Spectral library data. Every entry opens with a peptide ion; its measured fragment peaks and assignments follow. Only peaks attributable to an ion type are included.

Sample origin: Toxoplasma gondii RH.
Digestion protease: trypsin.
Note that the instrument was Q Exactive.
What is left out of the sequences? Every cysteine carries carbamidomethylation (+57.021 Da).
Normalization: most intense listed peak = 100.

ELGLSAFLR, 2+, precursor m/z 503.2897
120.082 (rel. 4) "immonium F"
175.119 (rel. 17) "y1"
215.139 (rel. 57) "a2"
225.123 (rel. 21) "b2-18"
243.134 (rel. 11) "b2"
271.176 (rel. 5) "y2-17"
288.203 (rel. 5) "y2"
435.272 (rel. 18) "y3"
506.309 (rel. 29) "y4"
593.340 (rel. 100) "y5"
706.422 (rel. 11) "y6"
763.444 (rel. 67) "y7"
ID confidence: 99%

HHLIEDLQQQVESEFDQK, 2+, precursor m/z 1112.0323
110.071 (rel. 30) "immonium H"
129.102 (rel. 13) "y1-18"
147.113 (rel. 6) "y1"
247.129 (rel. 10) "a2"
251.150 (rel. 12) "HL internal"
257.160 (rel. 23) "y2-18"
258.143 (rel. 38) "y2-17"
275.125 (rel. 100) "b2"
275.171 (rel. 41) "y2"
364.234 (rel. 6) "HLI internal"
370.198 (rel. 48) "b3-18"
388.208 (rel. 25) "b3"
390.198 (rel. 21) "y3"
501.292 (rel. 21) "b4"
537.266 (rel. 25) "y4"
621.813 (rel. 4) "b10(2+)"
630.335 (rel. 14) "b5"
666.310 (rel. 9) "y5"
671.345 (rel. 7) "b11(2+)"
727.354 (rel. 5) "b6-18"
745.361 (rel. 21) "b6"
753.338 (rel. 27) "y6"
835.389 (rel. 4) "b14-17(2+)"
858.444 (rel. 16) "b7"
864.375 (rel. 5) "y7-18"
882.382 (rel. 21) "y7"
974.952 (rel. 4) "b16(2+)"
981.449 (rel. 13) "y8"
986.502 (rel. 18) "b8"
1034.996 (rel. 7) "y17-17(2+)"
1038.978 (rel. 5) "b17(2+)"
1043.509 (rel. 26) "y17(2+)"
1092.480 (rel. 5) "y9-17"
1103.032 (rel. 14) "precursor-18(2+)"
1103.528 (rel. 37) "precursor-17(2+)"
1109.498 (rel. 7) "y9"
1114.559 (rel. 12) "b9"
1220.534 (rel. 6) "y10-17"
1237.565 (rel. 8) "y10"
1242.621 (rel. 16) "b10"
1341.688 (rel. 17) "b11"
1365.621 (rel. 6) "y11"
1470.730 (rel. 15) "b12"
1478.712 (rel. 14) "y12"
1593.748 (rel. 11) "y13"
1686.812 (rel. 6) "b14"
1722.785 (rel. 10) "y14"
1835.876 (rel. 13) "y15"
ID confidence: 99%

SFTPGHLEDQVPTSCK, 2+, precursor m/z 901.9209
110.072 (rel. 8) "immonium H"
129.102 (rel. 5) "y1-18"
130.086 (rel. 2) "y1-17"
133.043 (rel. 1) "immonium C(cam)"
147.113 (rel. 6) "y1"
181.097 (rel. 3) "TP-18 internal"
199.107 (rel. 3) "TP internal"
207.113 (rel. 17) "a2"
223.156 (rel. 1) "HL-28 internal"
235.107 (rel. 21) "b2"
251.150 (rel. 2) "HL internal"
289.132 (rel. 2) "y2-18"
292.140 (rel. 8) "PGH internal"
307.143 (rel. 16) "y2"
318.144 (rel. 3) "b3-18"
336.154 (rel. 10) "b3"
394.175 (rel. 16) "y3"
405.224 (rel. 7) "PGHL internal"
446.169 (rel. 1) "PTSC internal"
472.219 (rel. 2) "b5-18"
495.223 (rel. 7) "y4"
534.268 (rel. 5) "PGHLE internal"
574.263 (rel. 8) "y5-18"
592.275 (rel. 90) "y5"
599.290 (rel. 4) "a6"
609.277 (rel. 4) "b6-18"
627.288 (rel. 7) "b6"
649.293 (rel. 7) "PGHLED internal"
657.310 (rel. 19) "y11(2+)"
685.817 (rel. 3) "y12(2+)"
691.342 (rel. 8) "y6"
722.355 (rel. 4) "b7-18"
725.342 (rel. 7) "y13-18(2+)"
725.842 (rel. 7) "y13-18(2+) M+1"
734.347 (rel. 100) "y13(2+)"
740.373 (rel. 7) "b7"
775.866 (rel. 6) "y14-18(2+)"
784.872 (rel. 24) "y14(2+)"
802.376 (rel. 5) "y7-17"
819.405 (rel. 8) "y7"
858.404 (rel. 3) "y15(2+)"
869.407 (rel. 4) "b8"
892.917 (rel. 16) "precursor-18(2+)"
934.427 (rel. 8) "y8"
984.438 (rel. 6) "b9"
1063.472 (rel. 16) "y9"
1112.499 (rel. 9) "b10"
1176.555 (rel. 17) "y10"
1183.570 (rel. 4) "a11"
1193.552 (rel. 6) "b11-18"
1211.568 (rel. 26) "b11"
1313.606 (rel. 3) "y11"
1370.641 (rel. 4) "y12"
1467.689 (rel. 16) "y13"
ID confidence: 99%

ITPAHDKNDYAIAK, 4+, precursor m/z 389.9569
110.072 (rel. 33) "immonium H"
129.102 (rel. 100) "y1-18"
130.086 (rel. 44) "y1-17"
136.076 (rel. 61) "immonium Y"
147.113 (rel. 76) "y1"
187.144 (rel. 82) "a2"
200.139 (rel. 24) "y2-18"
215.139 (rel. 35) "b2"
218.150 (rel. 67) "y2"
331.236 (rel. 23) "y3"
402.272 (rel. 46) "y4"
448.230 (rel. 88) "y12(3+)"
481.911 (rel. 14) "y13(3+)"
565.335 (rel. 28) "y5"
587.794 (rel. 32) "y10(2+)"
623.312 (rel. 34) "y11(2+)"
671.839 (rel. 25) "y12(2+)"
680.360 (rel. 17) "y6"
ID confidence: 99%